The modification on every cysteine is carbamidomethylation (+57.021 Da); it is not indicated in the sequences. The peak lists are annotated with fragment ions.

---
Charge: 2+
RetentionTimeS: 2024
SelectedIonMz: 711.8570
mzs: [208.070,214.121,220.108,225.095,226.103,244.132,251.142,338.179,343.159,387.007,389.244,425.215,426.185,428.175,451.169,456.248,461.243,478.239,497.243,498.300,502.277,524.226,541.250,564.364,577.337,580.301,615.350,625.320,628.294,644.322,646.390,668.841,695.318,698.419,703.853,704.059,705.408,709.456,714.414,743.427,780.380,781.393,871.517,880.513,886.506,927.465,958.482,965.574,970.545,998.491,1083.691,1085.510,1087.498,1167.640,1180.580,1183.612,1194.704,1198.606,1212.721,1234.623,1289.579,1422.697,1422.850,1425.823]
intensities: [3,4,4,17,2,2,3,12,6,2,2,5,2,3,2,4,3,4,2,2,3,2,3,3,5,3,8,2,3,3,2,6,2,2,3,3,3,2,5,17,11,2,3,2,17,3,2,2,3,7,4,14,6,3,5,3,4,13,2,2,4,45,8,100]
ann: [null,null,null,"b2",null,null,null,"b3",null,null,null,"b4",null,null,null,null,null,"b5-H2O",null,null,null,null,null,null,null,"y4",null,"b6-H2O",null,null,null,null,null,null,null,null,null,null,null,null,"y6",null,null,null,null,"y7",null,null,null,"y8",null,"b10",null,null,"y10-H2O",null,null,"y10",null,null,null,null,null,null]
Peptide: SHLSAFAELEYR 99%
Precursor error: +3.9 ppm | Matched intensity: 22% | Bond coverage: 7 of 11 | Neutral mass: 1421.699 Da | Termini: one end was not made by the enzyme | Order not shown by the fragments: S1-H2, A7-E8, L9-E10, Y11-R12

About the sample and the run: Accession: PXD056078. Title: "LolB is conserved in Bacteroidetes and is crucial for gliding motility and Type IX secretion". This sample is of Flavobacterium johnsoniae origin. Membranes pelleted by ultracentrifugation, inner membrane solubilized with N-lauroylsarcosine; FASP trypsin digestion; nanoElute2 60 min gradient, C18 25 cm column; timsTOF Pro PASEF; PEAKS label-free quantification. Protein digestion was performed with trypsin. Measured on timsTOF Pro.